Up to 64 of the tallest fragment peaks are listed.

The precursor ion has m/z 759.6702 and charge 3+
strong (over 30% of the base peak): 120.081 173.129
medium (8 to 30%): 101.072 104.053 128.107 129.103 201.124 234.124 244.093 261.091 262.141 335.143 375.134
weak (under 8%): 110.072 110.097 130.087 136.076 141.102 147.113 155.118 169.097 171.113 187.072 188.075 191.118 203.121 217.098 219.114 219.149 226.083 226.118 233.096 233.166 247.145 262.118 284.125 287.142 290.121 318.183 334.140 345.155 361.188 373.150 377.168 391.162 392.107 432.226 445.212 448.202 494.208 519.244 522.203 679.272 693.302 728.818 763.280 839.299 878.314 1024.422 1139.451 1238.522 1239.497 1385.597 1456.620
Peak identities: [(147.11, "y1 +K"), (262.14, "y2 +D"), (377.17, "y3 +D"), (448.20, "y4 +A"), (519.24, "y5 +A"), (679.27, "y6 +C(+57.02)"), (839.30, "y7 +C(+57.02)"), (1024.42, "y8 +K(+57.02)"), (1139.45, "y9 +D"), (1238.52, "y10 +V"), (1385.60, "y11 +F"), (693.30, "y11^2+"), (1456.62, "y12 +A"), (728.82, "y12^2+"), (201.12, "b2 +TV"), (129.10, "y1-H2O"), (130.09, "y1-NH3"), (173.13, "a2"), (171.11, "internal VA"), (187.07, "internal AD"), (191.12, "internal AF-CO"), (219.11, "internal AF"), (219.15, "internal FV-CO"), (226.08, "internal EN-H2O"), (233.10, "internal ME-CO"), (234.12, "internal NF-CO"), (244.09, "internal EN"), (247.15, "internal FV"), (261.09, "internal ME"), (262.12, "internal NF"), (318.18, "internal FVA"), (361.19, "internal NFV"), (373.15, "internal ENF-H2O"), (375.13, "internal MEN"), (391.16, "internal ENF"), (392.11, "internal C(+57.02)C(+57.02)A"), (432.23, "internal NFVA"), (522.20, "internal MENF"), (104.05, "imm. M"), (120.08, "imm. F")]
Proposed sequence: TVMENFVAFVDK(+57.02)C(+57.02)C(+57.02)AADDK
Conf.: probable
Alternatives: nothing close
Mods: carbamidomethylation on K12, carbamidomethylation on C13 and carbamidomethylation on C14 | Calculated mass: 2275.9912 Da | Precursor mass error: -1.1 ppm | Share of listed intensity explained: 80% | Backbone bonds with an ion: 13 of 18 | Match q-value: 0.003 | Protein's organism: Bos taurus | Order not shown by the fragments: T1-V2, M3-V7

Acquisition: Sample species: Homo sapiens. The proteins were cleaved with trypsin. Acquisition details: instrument Q Exactive, fragmentation HCD.